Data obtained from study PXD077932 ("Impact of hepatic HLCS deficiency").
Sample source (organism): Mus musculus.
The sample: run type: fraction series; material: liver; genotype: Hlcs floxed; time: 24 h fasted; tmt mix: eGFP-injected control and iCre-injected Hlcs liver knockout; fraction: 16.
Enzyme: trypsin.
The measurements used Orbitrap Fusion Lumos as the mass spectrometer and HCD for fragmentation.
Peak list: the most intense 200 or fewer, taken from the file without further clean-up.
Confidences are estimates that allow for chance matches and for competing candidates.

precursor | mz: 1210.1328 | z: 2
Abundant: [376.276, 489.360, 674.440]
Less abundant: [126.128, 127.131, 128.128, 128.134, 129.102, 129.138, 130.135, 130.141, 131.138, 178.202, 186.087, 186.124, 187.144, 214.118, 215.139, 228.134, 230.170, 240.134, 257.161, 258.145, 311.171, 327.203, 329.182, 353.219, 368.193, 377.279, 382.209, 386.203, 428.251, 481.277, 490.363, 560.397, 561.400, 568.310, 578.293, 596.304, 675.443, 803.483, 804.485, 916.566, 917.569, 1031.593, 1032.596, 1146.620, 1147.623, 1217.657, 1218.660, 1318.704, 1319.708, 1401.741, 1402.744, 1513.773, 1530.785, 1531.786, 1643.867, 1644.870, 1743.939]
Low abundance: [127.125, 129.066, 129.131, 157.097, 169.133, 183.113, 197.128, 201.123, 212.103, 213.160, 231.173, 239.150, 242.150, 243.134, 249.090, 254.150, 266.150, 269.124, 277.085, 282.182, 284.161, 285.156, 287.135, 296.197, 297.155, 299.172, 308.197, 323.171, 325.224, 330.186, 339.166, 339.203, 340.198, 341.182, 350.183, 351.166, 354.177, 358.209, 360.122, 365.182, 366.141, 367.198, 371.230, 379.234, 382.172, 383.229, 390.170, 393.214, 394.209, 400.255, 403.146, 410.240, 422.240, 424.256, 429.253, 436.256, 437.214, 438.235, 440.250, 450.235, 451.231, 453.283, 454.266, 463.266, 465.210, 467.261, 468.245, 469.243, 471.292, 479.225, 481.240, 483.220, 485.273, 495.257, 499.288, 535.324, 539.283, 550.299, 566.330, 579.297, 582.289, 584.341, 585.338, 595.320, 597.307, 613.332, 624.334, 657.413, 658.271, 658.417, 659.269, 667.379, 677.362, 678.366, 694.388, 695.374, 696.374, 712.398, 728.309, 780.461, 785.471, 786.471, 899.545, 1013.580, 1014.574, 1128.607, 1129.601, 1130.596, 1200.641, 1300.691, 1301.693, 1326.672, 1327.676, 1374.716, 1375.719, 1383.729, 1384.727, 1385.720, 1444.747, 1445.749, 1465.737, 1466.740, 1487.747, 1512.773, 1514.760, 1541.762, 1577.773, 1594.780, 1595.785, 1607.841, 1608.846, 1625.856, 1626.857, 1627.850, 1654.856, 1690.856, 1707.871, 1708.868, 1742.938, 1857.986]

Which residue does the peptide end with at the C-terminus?
Lysine (K).

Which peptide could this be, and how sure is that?
GAGVTLNVLEM(+15.99)TADDLENALK(+229.16) - very high

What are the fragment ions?
126.128: reporter, 127.125: reporter, 127.131: reporter, 128.128: reporter, 128.134: reporter, 129.066: int. AG, 129.102: int. GV-CO, 129.131: reporter, 129.138: reporter, 130.135: reporter, 130.141: reporter, 131.138: reporter, 157.097: int. GV, 183.113: int. VT-H2O, 186.087: b3, 186.124: int. NV-CO, 187.144: int. TL-CO, 197.128: int. TL-H2O, 201.123: int. VT, 213.160: int. VL, 214.118: int. NV, 215.139: int. TL, 228.134: int. LN, 230.170: whole tag, 231.173: whole tag 13C, 240.134: int. GVT-H2O, 243.134: int. LE, 249.090: int. M(+15.99)T, 257.161: a4, 258.145: int. GVT, 277.085: int. EM(+15.99), 285.156: b4, 299.172: int. NAL, 311.171: int. TLN-H2O, 327.203: int. LNV, 329.182: int. TLN, 330.186: int. TLN 13C, 358.209: a5, 368.193: b5-H2O, 371.230: int. GVTL, 376.276: y1, 377.279: y1 13C, 386.203: b5, 390.170: int. LEM(+15.99), 403.146: int. TADD, 428.251: int. VTLN, 429.253: int. VTLN 13C, 471.292: a6, 481.277: b6-H2O, 489.360: y2, 490.363: y2 13C, 499.288: b6, 560.397: y3, 561.400: y3 13C, 585.338: a7, 595.320: b7-H2O, 596.304: b7-NH3, 597.307: b7-NH3 13C, 613.332: b7, 657.413: y4-NH3, 658.417: y4-NH3 13C, 674.440: y4, 675.443: y4 13C, 694.388: b8-H2O, 695.374: b8-NH3, 696.374: b8-NH3 13C, 712.398: b8, 785.471: y5-H2O, 786.471: y5-H2O 13C, 803.483: y5, 804.485: y5 13C, 899.545: y6-NH3, 916.566: y6, 917.569: y6 13C, 1013.580: y7-H2O, 1014.574: y7-NH3, 1031.593: y7, 1032.596: y7 13C, 1128.607: y8-H2O, 1129.601: y8-NH3, 1130.596: y8-NH3 13C, 1146.620: y8, 1147.623: y8 13C, 1200.641: y9-NH3, 1217.657: y9, 1218.660: y9 13C, 1300.691: y10-H2O, 1301.693: y10-H2O 13C, 1318.704: y10, 1319.708: y10 13C, 1401.741: y11-CH4SO, 1402.744: y11-CH4SO 13C, 1465.737: y11, 1466.740: y11 13C, 1530.785: y12-CH4SO, 1531.786: y12-CH4SO 13C, 1594.780: y12, 1595.785: y12 13C, 1643.867: y13-CH4SO, 1644.870: y13-CH4SO 13C, 1707.871: y13, 1742.938: y14-CH4SO

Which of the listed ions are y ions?
y1, y2, y3, y4, y5, y6, y7, y8, y9, y10, y11, y12 and y13.